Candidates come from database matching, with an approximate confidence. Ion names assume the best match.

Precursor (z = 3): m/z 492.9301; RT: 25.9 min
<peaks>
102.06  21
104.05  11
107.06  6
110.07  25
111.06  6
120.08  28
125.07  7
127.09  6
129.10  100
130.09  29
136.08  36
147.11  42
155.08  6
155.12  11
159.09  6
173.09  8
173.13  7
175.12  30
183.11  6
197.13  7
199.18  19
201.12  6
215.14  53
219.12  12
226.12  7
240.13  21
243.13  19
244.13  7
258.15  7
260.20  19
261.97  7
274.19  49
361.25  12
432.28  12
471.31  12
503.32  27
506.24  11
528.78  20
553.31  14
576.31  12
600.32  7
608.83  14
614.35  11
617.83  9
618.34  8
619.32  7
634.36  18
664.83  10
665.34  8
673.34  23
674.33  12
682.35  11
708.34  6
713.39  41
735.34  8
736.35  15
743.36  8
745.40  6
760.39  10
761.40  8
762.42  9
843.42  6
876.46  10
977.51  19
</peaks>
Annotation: 102.06 (immonium E); 104.05 (immonium M); 129.10 (y1-H2O); 130.09 (y1-NH3); 147.11 (y1); 215.14 (a2); 226.12 (internal AAT-H2O); 243.13 (b2); 244.13 (internal AAT); 260.20 (y2); 361.25 (y3); 432.28 (y4); 503.32 (y5); 553.31 (y10++); 608.83 (y11-H2O++); 617.83 (y11++); 634.36 (y6); 673.34 (y12-H2O++); 682.35 (y12++); 745.40 (y7-NH3); 762.42 (y7); 843.42 (b7); 876.46 (y8); 977.51 (y9)
Shortlist:
* LEEKTNQMAATIK 99%
Mods: none
Molecular formula: C62H109N17O22S
Calculated mass: 1475.7654 Da
Precursor error: +2.1 ppm
Intensity explained: 49%

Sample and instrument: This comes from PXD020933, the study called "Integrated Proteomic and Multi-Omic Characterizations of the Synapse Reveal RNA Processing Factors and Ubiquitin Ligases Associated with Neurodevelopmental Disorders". The study covers Homo sapiens and Mus musculus. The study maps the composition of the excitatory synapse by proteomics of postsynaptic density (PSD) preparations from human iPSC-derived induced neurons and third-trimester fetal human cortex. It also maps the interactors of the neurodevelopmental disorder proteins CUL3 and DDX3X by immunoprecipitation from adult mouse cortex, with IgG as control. Experimental condition: strain: hiPSC-derived induced neurons; material: induced neurons; time: 3 weeks; extract: postsynaptic density fraction. Digestion: trypsin. These are HCD spectra acquired on Q Exactive.